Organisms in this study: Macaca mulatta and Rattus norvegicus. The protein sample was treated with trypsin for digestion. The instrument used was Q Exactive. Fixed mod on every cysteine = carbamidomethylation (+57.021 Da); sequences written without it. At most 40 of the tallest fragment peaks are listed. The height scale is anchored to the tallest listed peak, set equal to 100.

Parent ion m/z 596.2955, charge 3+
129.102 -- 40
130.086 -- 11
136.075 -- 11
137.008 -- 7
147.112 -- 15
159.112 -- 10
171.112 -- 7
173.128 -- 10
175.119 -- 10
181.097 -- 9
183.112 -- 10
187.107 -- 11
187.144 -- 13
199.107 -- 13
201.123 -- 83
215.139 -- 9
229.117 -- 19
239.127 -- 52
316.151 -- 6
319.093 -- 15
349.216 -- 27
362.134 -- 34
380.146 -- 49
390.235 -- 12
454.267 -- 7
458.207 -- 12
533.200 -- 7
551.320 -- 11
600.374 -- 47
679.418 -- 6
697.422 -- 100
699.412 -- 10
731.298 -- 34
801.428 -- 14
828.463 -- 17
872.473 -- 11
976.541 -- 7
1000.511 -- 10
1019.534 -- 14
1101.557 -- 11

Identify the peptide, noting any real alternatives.
DLPTMQTGDMPPLSGVK - very strong

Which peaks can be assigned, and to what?
129.102 is y1-H2O, 130.086 is y1-NH3, 147.112 is y1, 171.112 is int. PT-CO, 181.097 is int. PT-H2O, 187.107 is y4-NH3(2+), 199.107 is int. PT, 201.123 is a2, 229.117 is b2, 349.216 is y7(2+), 390.235 is y4, 454.267 is int. PLSGV, 458.207 is int. PTMQ, 551.320 is int. PPLSGV, 600.374 is y6, 679.418 is y7-H2O, 697.422 is y7, 828.463 is y8, 1000.511 is y10, 1101.557 is y11

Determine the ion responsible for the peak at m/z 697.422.
m/z 697.422 represents y7, namely the last 7 residues (PPLSGVK), charge 1+.

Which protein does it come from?
Ankyrin 2 (ANK2, F7H4E8, Macaca mulatta), residues 3220 to 3236 (not unique: other genes encoding it, 1).

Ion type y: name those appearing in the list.
y1, y4, y6, y7, y8, y10 and y11.